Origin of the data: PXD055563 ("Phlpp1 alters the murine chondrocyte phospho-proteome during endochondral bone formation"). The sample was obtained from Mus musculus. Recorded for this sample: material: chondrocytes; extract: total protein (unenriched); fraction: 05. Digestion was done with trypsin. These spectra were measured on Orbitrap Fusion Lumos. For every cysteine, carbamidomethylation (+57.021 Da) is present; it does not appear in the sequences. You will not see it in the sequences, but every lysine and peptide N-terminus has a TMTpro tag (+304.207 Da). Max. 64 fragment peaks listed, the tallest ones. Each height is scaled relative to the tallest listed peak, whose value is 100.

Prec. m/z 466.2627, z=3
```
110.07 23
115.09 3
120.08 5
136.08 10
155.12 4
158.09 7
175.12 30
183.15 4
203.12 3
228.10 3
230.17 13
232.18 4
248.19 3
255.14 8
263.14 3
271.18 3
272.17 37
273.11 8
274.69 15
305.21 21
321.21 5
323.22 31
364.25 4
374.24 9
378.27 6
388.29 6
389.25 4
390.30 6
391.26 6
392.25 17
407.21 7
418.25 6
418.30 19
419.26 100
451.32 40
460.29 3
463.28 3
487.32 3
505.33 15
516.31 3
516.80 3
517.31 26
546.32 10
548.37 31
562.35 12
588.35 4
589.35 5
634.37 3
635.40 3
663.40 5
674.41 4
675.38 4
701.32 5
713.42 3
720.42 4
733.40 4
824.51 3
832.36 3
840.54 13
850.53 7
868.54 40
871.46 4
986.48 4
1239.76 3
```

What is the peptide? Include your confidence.
NPMSDPK 95%

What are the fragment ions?
m/z 274.69: y(2)^2
m/z 305.21: whole tag
m/z 391.26: a(1)
m/z 419.26: b(1)
m/z 451.32: y(1)
m/z 516.31: b(2)
m/z 548.37: y(2)
m/z 663.40: y(3)
m/z 733.40: y(4)-NH3